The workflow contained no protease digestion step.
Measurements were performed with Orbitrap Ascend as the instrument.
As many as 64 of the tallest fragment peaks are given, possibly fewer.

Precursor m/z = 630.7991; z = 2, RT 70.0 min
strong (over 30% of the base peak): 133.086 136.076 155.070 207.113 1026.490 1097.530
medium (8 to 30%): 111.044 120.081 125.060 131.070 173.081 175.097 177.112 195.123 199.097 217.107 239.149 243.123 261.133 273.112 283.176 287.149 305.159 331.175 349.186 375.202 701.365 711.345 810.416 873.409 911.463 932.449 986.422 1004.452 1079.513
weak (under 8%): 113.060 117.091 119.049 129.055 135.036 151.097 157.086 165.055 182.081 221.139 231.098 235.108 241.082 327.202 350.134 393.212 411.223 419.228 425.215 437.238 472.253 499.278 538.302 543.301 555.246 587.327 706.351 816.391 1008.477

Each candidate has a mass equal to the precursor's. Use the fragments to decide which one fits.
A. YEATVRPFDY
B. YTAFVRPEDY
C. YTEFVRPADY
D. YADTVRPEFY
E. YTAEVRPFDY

YADTVRPEFY, listed as D. Matching the b and y ions to the spectrum gives 3 for A, 3 for B, 3 for C, 12 for D and 3 for E.

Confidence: very high, 99%
Annotated peaks:
1026.490: y_8
136.076: Imm-Y
207.113: a_2
1097.530: y_9
911.463: y_7
810.416: y_6
932.449: b_8
711.345: y_5
1079.513: b_9
120.081: Imm-F
182.081: y_1
235.108: b_2
1008.477: y_8-H2O
706.351: b_6
555.246: y_4
472.253: int. DTVR
350.134: b_3
Apparently also in the isolation window: EEMGDYIRSY/2 at m/z 631.77, with y_3 425.215, y_4 538.302, y_5 701.365, y_6 816.391, y_7 873.409, y_8 1004.452